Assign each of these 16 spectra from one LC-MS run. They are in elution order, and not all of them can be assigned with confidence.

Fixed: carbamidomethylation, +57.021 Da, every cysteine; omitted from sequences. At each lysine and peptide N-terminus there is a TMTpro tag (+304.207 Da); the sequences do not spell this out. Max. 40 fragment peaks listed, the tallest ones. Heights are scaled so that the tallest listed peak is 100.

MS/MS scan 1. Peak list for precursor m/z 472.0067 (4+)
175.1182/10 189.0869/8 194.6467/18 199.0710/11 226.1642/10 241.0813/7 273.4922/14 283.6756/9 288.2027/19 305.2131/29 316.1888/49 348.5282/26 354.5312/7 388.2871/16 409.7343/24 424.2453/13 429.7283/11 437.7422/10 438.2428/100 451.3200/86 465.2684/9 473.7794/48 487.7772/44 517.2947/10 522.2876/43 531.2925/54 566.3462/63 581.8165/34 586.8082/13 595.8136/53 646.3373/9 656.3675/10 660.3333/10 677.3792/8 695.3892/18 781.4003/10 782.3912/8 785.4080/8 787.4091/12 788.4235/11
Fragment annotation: y1 (451.3200), y1++ (226.1642), y2 (566.3462), y2++ (283.6756), y3 (695.3892), b4++ (409.7343), b4+++ (273.4922), b5++ (438.2428), b6++ (487.7772), b7++ (531.2925), b7+++ (354.5312), b8++ (595.8136), b9++ (660.3333), y3-H2O (677.3792), b5-NH3++ (429.7283), b7-H2O++ (522.2876), b8-H2O++ (586.8082), intact tag (305.2131)
Proposed sequence: RYGHGVSEEDK (0.99)
Modified residues: only the fixed ones; Protein match: Contactin-1 (CNTN1, Q12860); Location: 27-37; Neutral mass: 1883.998 Da

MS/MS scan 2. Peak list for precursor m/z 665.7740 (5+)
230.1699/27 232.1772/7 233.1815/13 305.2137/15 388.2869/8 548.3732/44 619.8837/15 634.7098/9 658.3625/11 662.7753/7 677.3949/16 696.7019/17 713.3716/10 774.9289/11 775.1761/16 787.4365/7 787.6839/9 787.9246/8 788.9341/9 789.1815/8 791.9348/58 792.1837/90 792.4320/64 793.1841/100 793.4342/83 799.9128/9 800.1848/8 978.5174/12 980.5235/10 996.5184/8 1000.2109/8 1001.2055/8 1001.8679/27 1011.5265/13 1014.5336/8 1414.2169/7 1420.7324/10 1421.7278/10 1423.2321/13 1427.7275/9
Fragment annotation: y2 (548.3732), y5++ (619.8837), y6++ (677.3949), intact tag (305.2137)
Proposed sequence: GEKEEENKDDEEKPK (0.60)
Neutral mass: 3323.834 Da

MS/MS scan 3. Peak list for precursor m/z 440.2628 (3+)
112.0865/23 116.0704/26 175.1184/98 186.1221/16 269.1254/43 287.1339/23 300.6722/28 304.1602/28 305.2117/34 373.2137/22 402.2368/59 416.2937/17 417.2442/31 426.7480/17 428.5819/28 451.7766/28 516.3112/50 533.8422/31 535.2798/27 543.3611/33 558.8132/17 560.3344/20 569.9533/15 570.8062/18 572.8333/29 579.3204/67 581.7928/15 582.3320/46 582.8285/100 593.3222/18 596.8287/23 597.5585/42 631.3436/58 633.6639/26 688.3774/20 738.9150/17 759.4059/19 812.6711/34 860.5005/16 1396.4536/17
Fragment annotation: y1 (175.1184), y2 (304.1602), y3 (417.2442), y4 (516.3112), y5 (631.3436), b4++ (402.2368), b7++ (572.8333), y2-NH3 (287.1339), b2-NH3 (543.3611), imm(R-NH3) (112.0865), intact tag (305.2117)
Proposed sequence: RVQDVIER (0.99)
Modified residues: only the fixed ones; Protein match: Disintegrin and metalloproteinase domain-containing protein 17 (ADAM17, P78536); Location: 644-651; Neutral mass: 1317.767 Da

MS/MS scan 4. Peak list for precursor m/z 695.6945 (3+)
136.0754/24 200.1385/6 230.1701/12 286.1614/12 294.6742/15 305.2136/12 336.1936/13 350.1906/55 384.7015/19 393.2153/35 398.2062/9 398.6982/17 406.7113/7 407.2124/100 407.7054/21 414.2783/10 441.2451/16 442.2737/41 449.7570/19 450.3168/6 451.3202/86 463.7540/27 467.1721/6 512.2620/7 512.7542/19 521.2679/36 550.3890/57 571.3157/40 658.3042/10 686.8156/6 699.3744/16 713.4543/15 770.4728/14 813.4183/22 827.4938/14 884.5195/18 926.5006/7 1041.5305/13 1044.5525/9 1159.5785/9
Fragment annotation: y1 (451.3202), y2 (550.3890), y3 (713.4543), y4 (770.4728), y5 (827.4938), y6 (884.5195), y7 (1044.5525), y8 (1159.5785), b1 (442.2737), b2 (571.3157), b2++ (286.1614), b3 (699.3744), b3++ (350.1906), b4 (813.4183), b4++ (407.2124), b5 (926.5006), b5++ (463.7540), b6 (1041.5305), b6++ (521.2679), b9++ (658.3042), b10++ (686.8156), b4-H2O++ (398.2062), b4-NH3++ (398.6982), b6-H2O++ (512.2620), b6-NH3++ (512.7542), a1 (414.2783), imm(Y) (136.0754), intact tag (305.2136)
Proposed sequence: HEQNIDCGGGYVK (0.99)
Modified residues: only the fixed ones; Protein match: Calreticulin (CALR, P27797); Location: 99-111; Neutral mass: 2084.062 Da

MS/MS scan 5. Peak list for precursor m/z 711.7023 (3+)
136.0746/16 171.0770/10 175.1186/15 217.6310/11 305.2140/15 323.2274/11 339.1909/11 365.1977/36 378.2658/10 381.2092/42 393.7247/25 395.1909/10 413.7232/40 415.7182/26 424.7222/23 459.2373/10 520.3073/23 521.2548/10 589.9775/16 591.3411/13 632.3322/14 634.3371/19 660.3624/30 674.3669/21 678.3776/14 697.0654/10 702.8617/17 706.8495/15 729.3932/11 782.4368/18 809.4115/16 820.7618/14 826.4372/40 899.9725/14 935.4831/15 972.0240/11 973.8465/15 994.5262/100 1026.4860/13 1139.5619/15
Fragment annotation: y1 (175.1186), y6 (632.3322), y7 (729.3932), y7++ (365.1977), y8 (826.4372), y8++ (413.7232), y10 (994.5262), y12++ (634.3371), b2 (520.3073), b3 (591.3411), b4 (678.3776), b7 (1026.4860), b8 (1139.5619), y8-NH3 (809.4115), b4-H2O (660.3624), internal PPAE (395.1909), intact tag (305.2140)
Proposed sequence: SQASTSCLPAPPAESVAR (0.99)
Modified residues: only the fixed ones; Protein match: Amyloid beta precursor protein binding family B member 1 (APBB1, O00213); Location: 666-683; Neutral mass: 2132.085 Da

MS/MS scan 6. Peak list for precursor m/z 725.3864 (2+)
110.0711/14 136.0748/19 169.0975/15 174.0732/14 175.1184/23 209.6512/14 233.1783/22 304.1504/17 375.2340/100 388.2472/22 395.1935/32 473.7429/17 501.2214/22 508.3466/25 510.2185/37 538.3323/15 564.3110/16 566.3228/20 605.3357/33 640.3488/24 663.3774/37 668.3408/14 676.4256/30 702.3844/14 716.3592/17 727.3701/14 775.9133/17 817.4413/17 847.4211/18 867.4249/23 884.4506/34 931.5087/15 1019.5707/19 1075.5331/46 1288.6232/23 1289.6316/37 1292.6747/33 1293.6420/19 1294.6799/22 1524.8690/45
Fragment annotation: y1 (175.1184), y3 (375.2340), y8 (884.4506), b2 (566.3228), b3 (663.3774), b7 (1075.5331), y8-NH3 (867.4249), a2 (538.3323), internal PPAE (395.1935), internal PPAED (510.2185)
Proposed sequence: NFPPAEDLSR (0.90)
Modified residues: only the fixed ones; Protein match: Small G protein signaling modulator 1 (SGSM1, Q2NKQ1); Location: 80-89; Neutral mass: 1448.758 Da

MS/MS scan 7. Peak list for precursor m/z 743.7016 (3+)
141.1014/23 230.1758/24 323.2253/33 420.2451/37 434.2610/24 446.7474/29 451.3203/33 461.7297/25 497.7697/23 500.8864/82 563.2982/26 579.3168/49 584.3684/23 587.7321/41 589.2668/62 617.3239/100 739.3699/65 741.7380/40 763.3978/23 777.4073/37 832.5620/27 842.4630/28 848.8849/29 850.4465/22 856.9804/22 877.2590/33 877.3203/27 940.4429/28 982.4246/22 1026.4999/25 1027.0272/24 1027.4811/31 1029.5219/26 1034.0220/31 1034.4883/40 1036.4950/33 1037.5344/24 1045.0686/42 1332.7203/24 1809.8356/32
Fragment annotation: y5 (589.2668), y12 (1809.8356), b1 (420.2451), b7++ (763.3978)
Proposed sequence: DWEWGKDDNDNAR (0.85)
Modified residues: only the fixed ones; Protein match: OTU domain-containing protein 7A (OTUD7A, Q8TE49); Location: 407-419; Neutral mass: 2228.083 Da

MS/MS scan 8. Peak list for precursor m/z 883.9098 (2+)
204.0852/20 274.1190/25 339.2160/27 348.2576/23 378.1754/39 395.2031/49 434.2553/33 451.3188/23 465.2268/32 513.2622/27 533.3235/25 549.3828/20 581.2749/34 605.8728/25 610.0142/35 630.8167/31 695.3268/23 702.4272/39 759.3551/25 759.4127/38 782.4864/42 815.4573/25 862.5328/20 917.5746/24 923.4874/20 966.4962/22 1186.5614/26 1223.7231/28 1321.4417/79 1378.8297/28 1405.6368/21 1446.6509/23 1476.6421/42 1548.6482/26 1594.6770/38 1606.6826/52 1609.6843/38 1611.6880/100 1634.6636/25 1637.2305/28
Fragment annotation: y3 (395.2031), y5 (581.2749), b1 (434.2553), b2 (533.3235), b7 (1186.5614), y3-NH3 (378.1754)
Proposed sequence: EVYSWGCGEYGR (0.90)
Modified residues: only the fixed ones; Protein match: Serine/threonine-protein kinase Nek9 (NEK9, Q8TD19); Location: 500-511; Neutral mass: 1765.805 Da

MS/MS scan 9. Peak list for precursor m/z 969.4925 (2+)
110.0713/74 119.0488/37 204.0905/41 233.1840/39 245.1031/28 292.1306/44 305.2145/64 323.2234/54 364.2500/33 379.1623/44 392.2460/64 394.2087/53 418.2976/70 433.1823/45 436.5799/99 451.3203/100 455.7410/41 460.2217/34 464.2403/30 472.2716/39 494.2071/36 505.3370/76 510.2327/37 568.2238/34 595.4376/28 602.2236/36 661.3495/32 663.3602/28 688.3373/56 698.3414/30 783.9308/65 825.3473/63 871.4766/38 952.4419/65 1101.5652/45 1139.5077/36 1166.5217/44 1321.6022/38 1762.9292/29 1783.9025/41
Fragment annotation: y1 (451.3203), y7 (1101.5652), b1 (392.2460), b2 (505.3370), b6 (952.4419), a1 (364.2500), intact tag (305.2145)
Proposed sequence: SIGCDDYLGSDK (0.90)
Modified residues: only the fixed ones; Protein match: Thrombospondin type-1 domain-containing protein 4 (THSD4, Q6ZMP0); Location: 385-396; Neutral mass: 1936.970 Da

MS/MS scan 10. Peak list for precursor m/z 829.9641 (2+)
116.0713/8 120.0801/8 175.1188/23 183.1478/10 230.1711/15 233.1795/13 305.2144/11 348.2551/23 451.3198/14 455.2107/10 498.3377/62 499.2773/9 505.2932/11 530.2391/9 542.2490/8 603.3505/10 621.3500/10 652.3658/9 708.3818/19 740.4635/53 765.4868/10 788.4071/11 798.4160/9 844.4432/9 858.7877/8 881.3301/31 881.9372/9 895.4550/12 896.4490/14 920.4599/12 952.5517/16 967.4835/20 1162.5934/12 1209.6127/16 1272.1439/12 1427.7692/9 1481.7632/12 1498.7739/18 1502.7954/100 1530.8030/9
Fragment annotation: y1 (451.3198), b2 (505.2932), b3 (652.3658), b5 (895.4550), a1 (348.2551), imm(F) (120.0801), intact tag (305.2144)
Proposed sequence: AEFQDALEK (0.90)
Modified residues: only the fixed ones; Neutral mass: 1657.914 Da

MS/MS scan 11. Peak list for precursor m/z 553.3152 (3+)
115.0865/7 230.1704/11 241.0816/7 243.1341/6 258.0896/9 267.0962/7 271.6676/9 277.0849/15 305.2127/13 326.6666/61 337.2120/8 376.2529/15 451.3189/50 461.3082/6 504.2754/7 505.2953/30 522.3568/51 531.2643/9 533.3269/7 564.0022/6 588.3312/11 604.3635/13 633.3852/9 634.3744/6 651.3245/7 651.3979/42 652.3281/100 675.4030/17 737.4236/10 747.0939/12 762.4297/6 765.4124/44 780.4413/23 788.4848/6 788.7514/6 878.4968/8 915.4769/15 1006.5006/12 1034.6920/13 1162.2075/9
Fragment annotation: y1 (451.3189), y2 (522.3568), y3 (651.3979), y4 (780.4413), b1 (376.2529), b2 (505.2953), b3 (652.3281), b4 (765.4124), b5 (878.4968), y3-H2O (633.3852), y3-NH3 (634.3744), y4-H2O (762.4297), b3-CH4SO (588.3312), internal LE (243.1341), internal EM[Oxidation] (277.0849), intact tag (305.2127)
Proposed sequence: AEM[Oxidation]LLEEAK (0.99)
Modified residues: oxidation on M3; Protein match: Laminin subunit beta-1 (LAMB1, P07942); Location: 1571-1579; Neutral mass: 1656.924 Da

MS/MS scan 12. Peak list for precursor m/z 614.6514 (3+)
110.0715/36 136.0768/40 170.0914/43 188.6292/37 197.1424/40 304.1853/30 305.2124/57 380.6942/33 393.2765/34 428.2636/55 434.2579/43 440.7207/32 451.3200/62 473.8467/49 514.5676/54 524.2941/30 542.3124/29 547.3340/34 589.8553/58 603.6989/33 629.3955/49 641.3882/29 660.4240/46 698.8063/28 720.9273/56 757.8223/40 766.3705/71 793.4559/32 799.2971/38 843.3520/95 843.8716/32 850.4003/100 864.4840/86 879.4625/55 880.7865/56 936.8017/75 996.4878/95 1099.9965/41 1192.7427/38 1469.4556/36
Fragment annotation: y6 (766.3705), y7 (879.4625), b6 (850.4003), intact tag (305.2124)
Proposed sequence: ACADAGLLDESFLR (0.60)
Neutral mass: 1840.932 Da

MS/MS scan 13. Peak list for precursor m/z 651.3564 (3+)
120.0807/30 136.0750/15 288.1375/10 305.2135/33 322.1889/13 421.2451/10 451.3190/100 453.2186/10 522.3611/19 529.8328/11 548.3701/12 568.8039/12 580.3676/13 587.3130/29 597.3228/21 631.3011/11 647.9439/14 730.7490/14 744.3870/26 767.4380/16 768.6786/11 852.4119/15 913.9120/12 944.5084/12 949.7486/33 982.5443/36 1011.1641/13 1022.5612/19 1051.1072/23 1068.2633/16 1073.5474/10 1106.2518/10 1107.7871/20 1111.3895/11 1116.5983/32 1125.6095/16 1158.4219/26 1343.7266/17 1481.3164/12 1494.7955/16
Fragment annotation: y1 (451.3190), y2 (522.3611), b2 (597.3228), b3 (744.3870), b5 (944.5084), b6 (1073.5474), imm(F) (120.0807), imm(Y) (136.0750), intact tag (305.2135)
Proposed sequence: EYFLSEIDEAK (0.99)
Modified residues: only the fixed ones; Protein match: Kelch-like protein 41 (KLHL41, O60662); Location: 60-70; Neutral mass: 1951.047 Da

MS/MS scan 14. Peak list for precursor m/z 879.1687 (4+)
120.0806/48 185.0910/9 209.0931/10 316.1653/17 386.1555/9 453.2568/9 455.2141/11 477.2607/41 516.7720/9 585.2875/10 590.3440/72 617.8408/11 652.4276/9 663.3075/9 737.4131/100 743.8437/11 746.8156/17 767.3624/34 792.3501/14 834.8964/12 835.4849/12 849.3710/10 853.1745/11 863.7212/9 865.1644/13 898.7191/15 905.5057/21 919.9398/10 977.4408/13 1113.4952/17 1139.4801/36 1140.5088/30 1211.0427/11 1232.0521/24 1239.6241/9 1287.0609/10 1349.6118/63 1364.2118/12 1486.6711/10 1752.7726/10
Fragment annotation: y5 (767.3624), y8 (1139.4801), y10 (1349.6118), y11 (1486.6711), y11++ (743.8437), y13 (1752.7726), b2 (477.2607), b3 (590.3440), b4 (737.4131), y21-H2O++ (1287.0609), b6-H2O (905.5057), internal PS (185.0910), internal PDLE (455.2141), internal PDLEAH (663.3075), imm(F) (120.0806)
Proposed sequence: GDIFVSEPSPDLEAHEHPLPCDQMFWR (0.90)
Modified residues: only the fixed ones; Protein match: Tectonin beta-propeller repeat-containing protein 1 (TECPR1, Q7Z6L1); Location: 738-764; Neutral mass: 3512.646 Da

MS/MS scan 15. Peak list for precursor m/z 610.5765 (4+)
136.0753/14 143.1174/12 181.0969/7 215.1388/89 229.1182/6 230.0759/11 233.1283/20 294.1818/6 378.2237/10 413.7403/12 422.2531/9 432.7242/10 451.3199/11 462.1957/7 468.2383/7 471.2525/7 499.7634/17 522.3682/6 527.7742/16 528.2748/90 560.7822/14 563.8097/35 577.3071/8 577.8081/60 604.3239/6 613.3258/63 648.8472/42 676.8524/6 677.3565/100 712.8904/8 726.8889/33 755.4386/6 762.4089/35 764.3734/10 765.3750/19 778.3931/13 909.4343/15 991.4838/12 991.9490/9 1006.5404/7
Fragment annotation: y2 (215.1388), b4 (755.4386), b4++ (378.2237), b5++ (413.7403), b6++ (471.2525), b7++ (499.7634), b8++ (528.2748), b9++ (577.8081), b10++ (613.3258), b11++ (648.8472), b12++ (677.3565), b13++ (726.8889), b14++ (762.4089), b10-H2O++ (604.3239), internal LD (229.1182), internal DN (230.0759), imm(Y) (136.0753)
Proposed sequence: AIEHADGGVAAGVAVLDNPYPV (0.99)
Modified residues: only the fixed ones; Protein match: Glutathione synthetase (GSS, P48637); Location: 453-474; Neutral mass: 2438.277 Da

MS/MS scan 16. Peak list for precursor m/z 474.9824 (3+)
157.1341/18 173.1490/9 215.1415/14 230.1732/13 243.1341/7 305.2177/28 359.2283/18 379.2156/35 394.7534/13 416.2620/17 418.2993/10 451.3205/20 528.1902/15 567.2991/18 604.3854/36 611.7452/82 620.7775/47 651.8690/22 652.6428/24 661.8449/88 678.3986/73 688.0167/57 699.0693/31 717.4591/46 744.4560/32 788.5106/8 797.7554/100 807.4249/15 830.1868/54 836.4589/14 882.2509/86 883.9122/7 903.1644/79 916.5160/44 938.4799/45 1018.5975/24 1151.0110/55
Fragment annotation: y1 (451.3205), b1 (418.2993), b2 (604.3854), b3 (717.4591), b4 (788.5106), intact tag (305.2177)
Proposed sequence: LWLAALK (0.90)
Modified residues: only the fixed ones; Protein match: HEAT repeat-containing protein 5B (HEATR5B, Q9P2D3); Location: 1483-1489; Neutral mass: 1421.925 Da

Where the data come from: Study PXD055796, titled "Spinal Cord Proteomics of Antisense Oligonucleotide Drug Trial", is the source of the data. The sample analysed here came from Homo sapiens. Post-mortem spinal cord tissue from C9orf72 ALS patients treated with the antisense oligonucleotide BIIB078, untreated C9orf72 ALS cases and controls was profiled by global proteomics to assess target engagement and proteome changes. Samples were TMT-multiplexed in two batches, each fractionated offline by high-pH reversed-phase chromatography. Sample details: run type: fraction series; material: spinal cord tissue; extract: high-pH reversed-phase peptide fraction; fraction: 62. Enzyme: trypsin. The mass spectrometer used was Orbitrap Astral, with HCD as the fragmentation method.